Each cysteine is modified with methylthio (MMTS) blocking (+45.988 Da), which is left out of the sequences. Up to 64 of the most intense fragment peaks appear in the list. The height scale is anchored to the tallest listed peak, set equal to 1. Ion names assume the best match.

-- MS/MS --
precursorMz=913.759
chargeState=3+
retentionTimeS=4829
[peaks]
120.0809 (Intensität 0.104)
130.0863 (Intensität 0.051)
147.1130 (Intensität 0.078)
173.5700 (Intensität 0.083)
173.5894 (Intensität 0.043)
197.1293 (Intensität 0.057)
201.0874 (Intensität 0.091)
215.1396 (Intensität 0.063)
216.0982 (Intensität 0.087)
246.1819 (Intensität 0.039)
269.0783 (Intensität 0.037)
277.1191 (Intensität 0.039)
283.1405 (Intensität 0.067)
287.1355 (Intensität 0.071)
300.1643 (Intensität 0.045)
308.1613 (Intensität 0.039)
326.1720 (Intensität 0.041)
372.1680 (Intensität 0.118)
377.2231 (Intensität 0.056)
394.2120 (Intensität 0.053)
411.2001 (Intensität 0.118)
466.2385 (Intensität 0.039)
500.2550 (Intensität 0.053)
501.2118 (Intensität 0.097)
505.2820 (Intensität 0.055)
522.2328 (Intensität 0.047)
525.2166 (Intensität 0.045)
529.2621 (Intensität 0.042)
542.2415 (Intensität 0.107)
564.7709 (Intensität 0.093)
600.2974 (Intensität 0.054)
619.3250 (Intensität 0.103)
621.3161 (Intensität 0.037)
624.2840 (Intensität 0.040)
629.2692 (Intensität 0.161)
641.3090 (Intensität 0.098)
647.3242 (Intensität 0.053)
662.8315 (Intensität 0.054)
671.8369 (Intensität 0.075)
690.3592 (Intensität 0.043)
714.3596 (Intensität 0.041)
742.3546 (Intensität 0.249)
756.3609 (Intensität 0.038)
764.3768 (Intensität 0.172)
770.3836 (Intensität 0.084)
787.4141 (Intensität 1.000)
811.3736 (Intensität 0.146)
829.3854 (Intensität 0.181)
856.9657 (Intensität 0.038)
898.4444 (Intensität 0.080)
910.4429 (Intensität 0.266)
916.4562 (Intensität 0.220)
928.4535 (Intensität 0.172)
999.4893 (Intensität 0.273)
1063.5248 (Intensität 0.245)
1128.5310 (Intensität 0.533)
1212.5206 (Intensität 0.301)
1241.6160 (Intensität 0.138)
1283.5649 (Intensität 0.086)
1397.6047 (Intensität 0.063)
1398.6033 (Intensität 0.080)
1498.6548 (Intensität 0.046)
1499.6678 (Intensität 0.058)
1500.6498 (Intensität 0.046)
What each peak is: imm(F) 120.0809; y1-NH3 130.0863; y1 147.1130; internal IT-H2O 197.1293; internal AE 201.0874; internal IT 215.1396; internal TN 216.0982; y2 246.1819; internal FE 277.1191; internal PAN 283.1405; internal TNA 287.1355; b3 372.1680; y3 377.2231; y7^2 394.2120; internal PANQ 411.2001; b9^2 500.2550; b4 501.2118; y4 505.2820; internal PANQM 542.2415; b10^2 564.7709; y5 619.3250; b11^2 621.3161; b5 629.2692; internal PANQMV 641.3090; b12-H2O^2 662.8315; b12^2 671.8369; y6 690.3592; a6 714.3596; b6 742.3546; b14^2 764.3768; y7-NH3 770.3836; y7 787.4141; b7-H2O 811.3736; b7 829.3854; y8-H2O 898.4444; b8-H2O 910.4429; y8 916.4562; b8 928.4535; b9 999.4893; y9 1063.5248; b10 1128.5310; y10 1212.5206; b11 1241.6160; y11 1283.5649; y12 1397.6047; y12 13C 1398.6033; y13 1498.6548; y13 13C 1499.6678
Best candidate: AYHEQLSVAEITNACFEPANQMVK (0.99)
Molecular formula: C118H183N31O38S3
Monoisotopic mass: 2738.2502 Da
Cleavages seen: 21 of 23
Measured neutral mass: 2738.255 Da

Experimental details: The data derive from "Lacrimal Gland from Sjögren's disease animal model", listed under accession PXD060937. Organism(s): Mus musculus. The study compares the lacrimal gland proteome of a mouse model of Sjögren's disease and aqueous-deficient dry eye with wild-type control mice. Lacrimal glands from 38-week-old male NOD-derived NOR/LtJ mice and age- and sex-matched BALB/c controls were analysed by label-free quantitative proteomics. Conditions of this sample: material: lacrimal gland; strain: NOR/LtJ (NOD-derived); health: Sjögren's disease model (dry eye); time: 38 weeks of age; extract: urea lysate, S-Trap tryptic digest. The peptides result from digestion with trypsin. Spectra were recorded on Orbitrap Fusion ETD using HCD fragmentation.